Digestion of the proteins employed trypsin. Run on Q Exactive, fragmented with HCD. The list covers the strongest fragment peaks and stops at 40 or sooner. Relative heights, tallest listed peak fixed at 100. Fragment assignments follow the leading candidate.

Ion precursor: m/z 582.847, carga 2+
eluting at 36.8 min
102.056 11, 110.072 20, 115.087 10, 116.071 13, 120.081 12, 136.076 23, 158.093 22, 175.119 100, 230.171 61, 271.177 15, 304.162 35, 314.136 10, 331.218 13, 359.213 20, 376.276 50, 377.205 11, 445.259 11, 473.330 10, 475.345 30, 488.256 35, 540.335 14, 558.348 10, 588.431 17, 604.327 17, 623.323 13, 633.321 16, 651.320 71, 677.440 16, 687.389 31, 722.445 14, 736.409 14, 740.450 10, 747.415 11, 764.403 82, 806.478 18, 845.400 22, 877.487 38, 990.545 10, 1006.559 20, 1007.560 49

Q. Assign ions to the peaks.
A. 175.119: y1, 764.403: b4, 651.320: b3, 230.171: tag ion, 877.487: b5, 488.256: b2, 136.076: imm(Y), 158.093: y1-NH3, 359.213: b1, 806.478: y6, 677.440: y5, 271.177: y2-NH3, 736.409: a4, 623.323: a3, 331.218: a1, 102.056: imm(E)

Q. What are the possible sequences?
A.
1. [TMT6plex]-EEYLLLR [very strong, 99%]

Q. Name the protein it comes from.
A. Ras GTPase-activating-like protein IQGAP1 (IQGAP1, P46940), residues 1018 to 1024.

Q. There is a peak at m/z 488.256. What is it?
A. The ion at m/z 488.256 is b2, corresponding to the first 2 residues (EE), charge 1+.